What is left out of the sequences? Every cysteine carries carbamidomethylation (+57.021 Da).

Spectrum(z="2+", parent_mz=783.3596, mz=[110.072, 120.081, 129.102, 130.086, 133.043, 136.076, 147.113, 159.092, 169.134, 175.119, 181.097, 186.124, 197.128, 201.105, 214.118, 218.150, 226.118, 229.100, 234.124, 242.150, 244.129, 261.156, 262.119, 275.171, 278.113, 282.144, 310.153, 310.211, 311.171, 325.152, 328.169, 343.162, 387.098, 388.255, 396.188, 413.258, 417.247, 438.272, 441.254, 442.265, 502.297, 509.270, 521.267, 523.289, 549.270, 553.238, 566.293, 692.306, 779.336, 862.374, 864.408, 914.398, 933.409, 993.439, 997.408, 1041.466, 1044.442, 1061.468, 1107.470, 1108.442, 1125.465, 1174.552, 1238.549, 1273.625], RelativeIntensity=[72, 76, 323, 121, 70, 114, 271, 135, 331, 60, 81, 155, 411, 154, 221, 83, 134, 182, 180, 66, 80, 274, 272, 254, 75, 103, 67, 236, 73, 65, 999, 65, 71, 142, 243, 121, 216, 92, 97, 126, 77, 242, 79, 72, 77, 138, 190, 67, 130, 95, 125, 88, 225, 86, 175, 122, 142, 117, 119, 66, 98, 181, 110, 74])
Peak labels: 147.113 y1 +K, 261.156 y2 +N, 417.247 y4 +GV, 692.306 y6 +CD, 779.336 y7 +S, 997.408 y9 +AM(+15.99), 1125.465 y10 +Q, 1238.549 y11 +I, 229.100 b2 +MP, 328.169 b3 +V, 441.254 b4 +I, 129.102 y1-H2O, 130.086 y1-NH3, 244.129 y2-NH3, 862.374 y8-CH4SO, 933.409 y9-CH4SO, 1061.468 y10-CH4SO, 1108.442 y10-NH3, 1174.552 y11-CH4SO, 1273.625 y12-CH4SO, 201.105 a2, 413.258 a4, 310.211 int(PVI), 438.272 int(PVIQ), 133.043 Imm-C(cam)
Match: MPVIQAM(+15.99)SCDGVNK
Confidence in the match: near certain, 99%
Mods: oxidation on M7
Chemical formula: C63H108N18O22S3
Calculated monoisotopic mass: 1564.7048 Da
Residues the ladder does not order: M1-P2, A6-M7, C9-D10, G11-V12

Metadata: Species in the dataset: Spodoptera frugiperda and Trichoplusia ni. The sample: strain: Sf21; material: cells; extract: tryptic peptides, high pH reversed-phase prefractionated; method: MaxQuant Andromeda peak list, HCD FTMS. Protease: trypsin. Charge deconvolution was applied to those fragments whose charge was readable.